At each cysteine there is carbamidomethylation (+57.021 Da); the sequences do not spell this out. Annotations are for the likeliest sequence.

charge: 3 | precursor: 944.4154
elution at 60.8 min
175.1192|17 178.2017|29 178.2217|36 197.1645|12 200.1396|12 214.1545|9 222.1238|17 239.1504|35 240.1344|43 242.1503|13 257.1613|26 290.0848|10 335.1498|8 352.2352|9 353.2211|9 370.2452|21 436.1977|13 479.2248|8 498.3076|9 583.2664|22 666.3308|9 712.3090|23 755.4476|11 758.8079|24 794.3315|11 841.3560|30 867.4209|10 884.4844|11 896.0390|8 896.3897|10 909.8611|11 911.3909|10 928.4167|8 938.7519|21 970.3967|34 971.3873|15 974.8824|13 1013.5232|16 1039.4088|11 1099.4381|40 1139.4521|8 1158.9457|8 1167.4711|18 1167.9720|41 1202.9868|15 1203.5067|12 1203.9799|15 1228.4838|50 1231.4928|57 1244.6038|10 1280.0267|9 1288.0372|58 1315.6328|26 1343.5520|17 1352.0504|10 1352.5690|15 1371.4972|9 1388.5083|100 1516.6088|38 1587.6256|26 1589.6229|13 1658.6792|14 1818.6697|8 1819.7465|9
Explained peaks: y1 at 175.1192; y2 at 335.1498; y3 at 436.1977; y4 at 583.2664; y5 at 712.3090; y6 at 841.3560; y7 at 970.3967; y8 at 1099.4381; y9 at 1228.4838; y10 at 1388.5083; y11 at 1516.6088; y11++ at 758.8079; y12 at 1587.6256; y12++ at 794.3315; y13 at 1658.6792; y14++ at 909.8611; y19++ at 1167.4711; y20++ at 1202.9868; y21++ at 1231.4928; y22++ at 1288.0372; b2 at 257.1613; b3 at 370.2452; b5 at 498.3076; b8 at 755.4476; b9 at 884.4844; b10 at 1013.5232; b12 at 1244.6038; b13 at 1315.6328; y10-NH3 at 1371.4972; y19-NH3++ at 1158.9457; y23-NH3++ at 1343.5520; b2-H2O at 239.1504; b2-NH3 at 240.1344; b3-H2O at 352.2352; b3-NH3 at 353.2211; prec-NH3+++ at 938.7519; internal-AK at 200.1396; internal-QL-CO at 214.1545; internal-QL at 242.1503; y19++ 13C at 1167.9720
Likeliest peptide: KQLGAGSIEECAAKCEEEEEFTCR [0.99]
Modified residues: only the fixed ones
Calculated mass: 2830.2208 Da
Precursor mass error: +1.3 ppm
Bond coverage: 20 of 23
Source protein: Plasminogen (PLG, P12545)
Species: Macaca mulatta
Observed mass: 2830.224 Da
Residues the ladder does not order: K1-Q2, G6-I8

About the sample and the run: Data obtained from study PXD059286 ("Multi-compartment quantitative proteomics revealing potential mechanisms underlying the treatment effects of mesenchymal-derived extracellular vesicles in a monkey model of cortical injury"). organism=Macaca mulatta. Aged female rhesus monkeys received a cortical injury to the hand area of primary motor cortex and were given intravenous vehicle (PBS) or mesenchymal stromal cell-derived extracellular vesicles; brain tissue, CSF and plasma proteomes were profiled over time. These runs are depleted plasma collected 14 days after injury, before the second infusion, from six monkeys. Conditions of this sample: material: depleted plasma; health: cortical injury of primary motor cortex; time: 14 days after injury (before second infusion). Protease used: trypsin. Fragmentation by HCD; spectra measured on Orbitrap Fusion Lumos.